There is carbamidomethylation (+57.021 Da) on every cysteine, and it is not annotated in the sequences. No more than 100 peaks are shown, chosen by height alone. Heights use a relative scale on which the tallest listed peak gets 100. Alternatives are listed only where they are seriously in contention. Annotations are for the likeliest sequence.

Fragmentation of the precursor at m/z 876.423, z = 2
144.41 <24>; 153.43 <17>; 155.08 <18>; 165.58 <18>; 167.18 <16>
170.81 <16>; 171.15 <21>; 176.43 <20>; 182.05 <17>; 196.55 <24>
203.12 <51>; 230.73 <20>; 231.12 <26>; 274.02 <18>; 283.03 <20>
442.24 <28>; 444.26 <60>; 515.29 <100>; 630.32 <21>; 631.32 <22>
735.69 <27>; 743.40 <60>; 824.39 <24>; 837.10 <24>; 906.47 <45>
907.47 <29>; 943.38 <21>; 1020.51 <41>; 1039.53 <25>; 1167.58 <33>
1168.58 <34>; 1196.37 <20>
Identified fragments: 444.26: y4 | 515.29: y5 | 630.32: y6 | 743.40: y7 | 906.47: y8 | 1020.51: y9 | 1167.58: y10 | 231.12: b2 | 203.12: a2 | 155.08: int. GP | 907.47: y8 isotope | 1168.58: y10 isotope
Ranked matches: {"VMEGPAFNYLDAPATR": "99%"}
Intensity explained: 55%; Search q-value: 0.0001; Taxon: Sparus aurata; Observed mass: 1750.831 Da; Order not fixed by the main ion series: V1-M2, E3-A6, P13-R16

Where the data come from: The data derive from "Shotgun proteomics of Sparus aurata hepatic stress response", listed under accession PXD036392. The sample analysed here came from Sparus aurata. Sample details: material: liver; trial: net handling; time: 45 days. Protease for the digest: trypsin. Mass spectrometer: Q Exactive.